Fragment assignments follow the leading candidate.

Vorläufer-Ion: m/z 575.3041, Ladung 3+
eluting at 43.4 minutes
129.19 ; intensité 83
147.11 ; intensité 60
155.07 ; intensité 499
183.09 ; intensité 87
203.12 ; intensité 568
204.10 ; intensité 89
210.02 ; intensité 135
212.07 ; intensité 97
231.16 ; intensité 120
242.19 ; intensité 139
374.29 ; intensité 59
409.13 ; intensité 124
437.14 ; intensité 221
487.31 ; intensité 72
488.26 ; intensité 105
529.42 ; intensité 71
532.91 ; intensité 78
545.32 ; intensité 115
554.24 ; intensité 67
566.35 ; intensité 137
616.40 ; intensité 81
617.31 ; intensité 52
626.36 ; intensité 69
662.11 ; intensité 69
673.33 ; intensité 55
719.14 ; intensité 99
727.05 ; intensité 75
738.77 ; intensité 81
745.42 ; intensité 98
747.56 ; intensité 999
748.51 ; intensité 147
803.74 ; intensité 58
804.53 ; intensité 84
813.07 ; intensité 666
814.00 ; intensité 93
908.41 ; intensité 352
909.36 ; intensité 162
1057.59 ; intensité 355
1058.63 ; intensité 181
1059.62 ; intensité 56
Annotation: -
What it could be: not identified
Observed mass: 1722.890 Da

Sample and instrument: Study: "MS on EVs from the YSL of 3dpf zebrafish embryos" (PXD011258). The analysed material came from Danio rerio. Experimental condition: material: extracellular vesicles. The digesting enzyme was trypsin. The instrument was LTQ Orbitrap, and the fragmentation method was HCD. MS2 resolution: low (0.5 m/z tolerance).